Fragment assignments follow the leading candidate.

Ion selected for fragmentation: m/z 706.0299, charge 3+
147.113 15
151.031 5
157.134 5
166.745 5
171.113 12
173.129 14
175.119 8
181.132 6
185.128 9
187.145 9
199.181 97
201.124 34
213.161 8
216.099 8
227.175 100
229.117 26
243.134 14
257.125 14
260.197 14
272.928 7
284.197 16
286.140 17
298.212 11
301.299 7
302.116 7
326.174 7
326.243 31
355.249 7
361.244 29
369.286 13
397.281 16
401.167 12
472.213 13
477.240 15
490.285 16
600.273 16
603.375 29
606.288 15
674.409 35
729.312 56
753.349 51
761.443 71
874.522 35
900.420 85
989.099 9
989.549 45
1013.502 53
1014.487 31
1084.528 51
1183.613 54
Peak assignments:
y1 +K	147.113
y2 +L	260.197
y3 +T	361.244
y4 +E	490.285
y5 +L	603.375
y6 +A	674.409
y7 +S	761.443
y8 +L	874.522
y9 +D	989.549
b2 +(cam)-AS	216.099
b4 +QQ	472.213
b5 +Q	600.273
b6 +E	729.312
internal-LGD	286.140
internal-GDLD	401.167
Proposed sequence: (cam)-ASQQQELGDLDLSALETLK
Conf.: 65%
Other possibilities: anything else (35%)
Observed mass: 2115.068 Da

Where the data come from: Conditions of this sample: organism: Helicobacter pylori. Digestion: trypsin.